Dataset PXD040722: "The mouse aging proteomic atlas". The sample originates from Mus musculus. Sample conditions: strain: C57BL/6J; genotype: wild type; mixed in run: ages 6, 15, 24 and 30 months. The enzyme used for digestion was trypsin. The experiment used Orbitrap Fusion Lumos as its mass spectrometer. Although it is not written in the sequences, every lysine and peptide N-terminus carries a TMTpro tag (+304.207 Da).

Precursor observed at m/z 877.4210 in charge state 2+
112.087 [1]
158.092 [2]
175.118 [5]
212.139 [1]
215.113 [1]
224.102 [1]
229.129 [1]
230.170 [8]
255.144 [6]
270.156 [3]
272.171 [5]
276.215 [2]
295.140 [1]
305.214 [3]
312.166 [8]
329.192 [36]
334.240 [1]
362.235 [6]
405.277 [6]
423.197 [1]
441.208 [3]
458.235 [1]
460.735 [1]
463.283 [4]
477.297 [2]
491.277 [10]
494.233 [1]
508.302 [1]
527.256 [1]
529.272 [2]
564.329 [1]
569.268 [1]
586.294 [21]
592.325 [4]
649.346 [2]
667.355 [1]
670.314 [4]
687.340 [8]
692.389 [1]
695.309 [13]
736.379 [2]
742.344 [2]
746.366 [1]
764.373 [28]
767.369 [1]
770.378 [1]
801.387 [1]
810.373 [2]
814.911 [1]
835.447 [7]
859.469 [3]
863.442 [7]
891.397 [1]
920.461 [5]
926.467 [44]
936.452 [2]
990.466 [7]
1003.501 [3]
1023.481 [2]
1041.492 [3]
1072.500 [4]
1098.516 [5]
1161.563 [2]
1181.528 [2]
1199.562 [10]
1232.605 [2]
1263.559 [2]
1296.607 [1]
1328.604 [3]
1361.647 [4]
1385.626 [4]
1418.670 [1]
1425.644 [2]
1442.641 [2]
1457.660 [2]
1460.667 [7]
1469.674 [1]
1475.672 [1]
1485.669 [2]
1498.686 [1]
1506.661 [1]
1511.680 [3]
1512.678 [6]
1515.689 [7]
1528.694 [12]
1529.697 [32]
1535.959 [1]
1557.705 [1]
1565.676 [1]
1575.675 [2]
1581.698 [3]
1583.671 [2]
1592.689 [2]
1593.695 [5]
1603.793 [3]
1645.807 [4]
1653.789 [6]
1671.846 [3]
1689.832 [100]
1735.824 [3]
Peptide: GETGDVGM[Oxidation]TGAEGPR (confidence 0.99)
PTMs: oxidation on M8; Elemental formula: C64[13C]7H117N19[15N]2O28S; Monoisotopic mass: 1752.8273 Da; Cleavages seen: 14 of 14; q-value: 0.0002; Neutral mass: 1752.827 Da
Explained peaks:
m/z 112.087: immonium R-NH3
m/z 158.092: y1-NH3
m/z 175.118: y1
m/z 255.144: y2-NH3
m/z 272.171: y2
m/z 305.214: whole tag
m/z 312.166: y3-NH3
m/z 329.192: y3
m/z 334.240: a1
m/z 362.235: b1
m/z 441.208: y4-NH3
m/z 458.235: y4
m/z 463.283: a2
m/z 491.277: b2
m/z 529.272: y5
m/z 564.329: a3
m/z 569.268: y6-NH3
m/z 586.294: y6
m/z 592.325: b3
m/z 649.346: b4
m/z 670.314: y7-NH3
m/z 687.340: y7
m/z 736.379: a5
m/z 746.366: b5-H2O
m/z 764.373: b5
m/z 770.378: y8-CH4SO
m/z 835.447: a6
m/z 863.442: b6
m/z 891.397: y9
m/z 920.461: b7
m/z 926.467: y10-CH4SO
m/z 990.466: y10
m/z 1003.501: b8-CH4SO
m/z 1041.492: y11-CH4SO
m/z 1098.516: y12-CH4SO
m/z 1161.563: b10-CH4SO
m/z 1199.562: y13-CH4SO
m/z 1232.605: b11-CH4SO
m/z 1263.559: y13
m/z 1296.607: b11
m/z 1328.604: y14-CH4SO
m/z 1361.647: b12-CH4SO
m/z 1418.670: b13-CH4SO
m/z 1425.644: b12